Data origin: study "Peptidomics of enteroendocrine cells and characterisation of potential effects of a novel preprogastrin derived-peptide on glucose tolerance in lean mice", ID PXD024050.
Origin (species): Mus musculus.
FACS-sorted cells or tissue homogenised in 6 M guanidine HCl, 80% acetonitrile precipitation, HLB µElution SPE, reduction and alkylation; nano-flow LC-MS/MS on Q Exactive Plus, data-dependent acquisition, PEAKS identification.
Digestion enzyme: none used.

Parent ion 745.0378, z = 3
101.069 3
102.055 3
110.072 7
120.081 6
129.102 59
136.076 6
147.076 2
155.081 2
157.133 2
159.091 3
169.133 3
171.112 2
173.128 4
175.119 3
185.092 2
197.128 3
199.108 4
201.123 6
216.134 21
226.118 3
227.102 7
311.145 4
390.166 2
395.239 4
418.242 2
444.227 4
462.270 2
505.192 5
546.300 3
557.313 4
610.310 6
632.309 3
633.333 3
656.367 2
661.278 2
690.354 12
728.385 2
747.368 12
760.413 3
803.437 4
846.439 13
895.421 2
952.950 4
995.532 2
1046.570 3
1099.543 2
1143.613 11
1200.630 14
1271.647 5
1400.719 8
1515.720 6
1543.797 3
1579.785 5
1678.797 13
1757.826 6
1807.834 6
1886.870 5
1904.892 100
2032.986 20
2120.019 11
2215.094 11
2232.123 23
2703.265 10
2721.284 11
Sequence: ISKPEYDEAGPSIVHRKC(cam)F
Chance of being right: 99%
Close rivals: none in contention
Mods: carbamidomethylation on C18
Calculated monoisotopic mass: 2232.0997 Da
Mass error: -3.7 ppm
Explained intensity: 59%
Cleavages seen: 12 of 18
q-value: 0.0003
From protein: Actin, gamma-enteric smooth muscle (Actg2, P63268)
Protein positions: 358-376
Species: Mus musculus
Neutral mass: 2232.092 Da
Stretches of unproven order: E8-A9, P11-I13, R16-F19
Assignments:
  610.310 y4
  747.368 y5
  846.439 y6
  1143.613 y9
  1200.630 y10
  1400.719 y12
  1515.720 y13
  1678.797 y14
  1807.834 y15
  1904.892 y16
  952.950 y16^2
  2032.986 y17
  2120.019 y18
  201.123 b2
  895.421 y15-H2O^2
  1886.870 y16-H2O
  173.128 a2
  155.081 int(GP)
  185.092 int(PS)
  199.108 int(PE-CO)
  216.134 int(SK)
  226.118 int(AGP)
  227.102 int(PE)
  390.166 int(PEY)
  505.192 int(PEYD)
  102.055 imm(E)
  110.072 imm(H)
  120.081 imm(F)
  136.076 imm(Y)